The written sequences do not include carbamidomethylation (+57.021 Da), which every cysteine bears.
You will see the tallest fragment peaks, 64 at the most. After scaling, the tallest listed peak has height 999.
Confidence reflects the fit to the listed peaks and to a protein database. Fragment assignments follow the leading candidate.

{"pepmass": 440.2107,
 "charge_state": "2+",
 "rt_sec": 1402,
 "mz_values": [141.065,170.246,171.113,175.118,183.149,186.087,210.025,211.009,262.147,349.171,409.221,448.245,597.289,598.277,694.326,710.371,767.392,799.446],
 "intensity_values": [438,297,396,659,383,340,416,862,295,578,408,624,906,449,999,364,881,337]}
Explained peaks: [(175.118, "y1"), (262.147, "y2"), (409.221, "y3"), (597.289, "y5"), (694.326, "y6"), (186.087, "b2")]
Best match: ANPGMFSR, probability 99%
Chemical formula: C37H58N12O11S | Monoisotopic mass: 878.4069 Da | Precursor mass error: -0.0 ppm | Intensity explained: 37% | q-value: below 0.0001 | Protein match: Ribosome-recycling factor (frr, P9WGY1) | Protein's organism: Mycobacterium tuberculosis | Stretches of unproven order: A1-N2, G4-M5

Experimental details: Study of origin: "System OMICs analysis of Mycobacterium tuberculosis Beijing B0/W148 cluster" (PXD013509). The sample is from Mycobacterium tuberculosis. Proteogenomic and multi-omics characterisation of Mycobacterium tuberculosis strain RUS_B0, a representative of the Beijing B0/W148 cluster, compared with reference strain H37Rv. Label-free proteomics of cultured cells was combined with genome and RNA-seq data to find expression differences, correct gene start sites and identify new genes; the H37Rv proteome came from a separate dataset. Recorded for this sample: material: cells; medium: Middlebrook 7H9 with OADC; extract: whole-cell lysate, in-gel trypsin digest. Digestion: trypsin. Instrument: Q Exactive.